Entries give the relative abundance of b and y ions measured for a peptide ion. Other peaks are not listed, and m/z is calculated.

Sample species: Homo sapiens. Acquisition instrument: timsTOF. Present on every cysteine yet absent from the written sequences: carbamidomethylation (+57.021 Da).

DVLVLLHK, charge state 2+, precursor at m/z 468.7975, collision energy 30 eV
215.103 514 b2
284.172 451 y2
328.187 599 b3
397.256 497 y3
427.255 354 b4
510.340 586 y4
609.408 999 y5
722.492 514 y6

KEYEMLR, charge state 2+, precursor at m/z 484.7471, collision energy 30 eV
288.203 173 y2
419.243 376 y3
421.208 125 b3
548.286 287 y4
550.251 178 b4
711.349 456 y5
840.392 999 y6

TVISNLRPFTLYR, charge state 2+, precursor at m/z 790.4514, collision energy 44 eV
201.123 999 b2
314.207 485 b3
338.182 742 y2
515.282 390 b5
699.382 571 y5
784.468 542 b7
796.435 590 y6
1129.636 457 b10
1242.720 495 b11

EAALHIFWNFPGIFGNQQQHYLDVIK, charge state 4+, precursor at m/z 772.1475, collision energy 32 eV
541.775 416 b9++
615.309 466 b10++
635.351 774 b6
692.346 475 b12++
721.873 782 y12++
748.888 450 b13++
782.420 475 b7
795.407 999 y13++
880.460 816 y15++
928.986 408 y16++
968.499 375 b8
1082.542 483 b9
1229.610 841 b10

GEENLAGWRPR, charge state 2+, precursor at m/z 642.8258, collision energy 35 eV
316.114 752 b3
430.157 715 b4
543.241 592 b5
742.411 703 y6
969.538 136 y8
1013.480 999 b9
1110.533 839 b10

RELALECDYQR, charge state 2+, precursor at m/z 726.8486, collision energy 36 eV
466.241 712 y3
581.268 999 y4
583.356 479 b5
712.399 547 b6
1054.462 123 y8
1167.546 684 y9
1278.578 657 b10

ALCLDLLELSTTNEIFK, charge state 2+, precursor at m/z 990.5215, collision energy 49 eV
294.181 967 y2
345.159 505 b3
407.265 599 y3
458.243 862 b4
536.308 389 y4
573.270 473 b5
650.351 452 y5
686.354 610 b6
751.398 473 y6
799.438 641 b7
852.446 747 y7
928.481 473 b8
939.478 999 y8
1052.562 599 y9
1181.605 284 y10
1294.689 810 y11

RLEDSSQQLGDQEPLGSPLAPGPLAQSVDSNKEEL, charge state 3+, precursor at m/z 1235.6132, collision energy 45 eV
518.282 708 y4
719.357 252 y6
792.368 275 b14++
792.399 999 y15++
827.918 645 y16++
834.384 150 y7
877.421 535 b16++
920.937 582 b17++
932.986 385 y18++
944.443 71 b8
976.502 598 y19++
1020.484 87 y9
1026.006 535 b19++
1057.527 881 b9
1061.524 291 b20++
1061.555 566 y21++
1110.081 779 y22++
1219.580 173 y11
1229.576 716 b11
1238.632 197 y24++
1243.630 464 b24++
1324.656 338 y26++
1343.178 511 b26++
1381.198 527 y27++
1436.228 621 b28++
1486.738 228 y14

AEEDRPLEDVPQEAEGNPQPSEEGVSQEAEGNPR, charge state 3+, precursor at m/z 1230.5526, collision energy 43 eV
272.172 769 y2
601.258 746 b5
883.397 907 b16++
905.914 976 y17++
1052.974 999 b19++
1091.486 586 y21++
1101.501 620 b20++
1209.538 896 b22++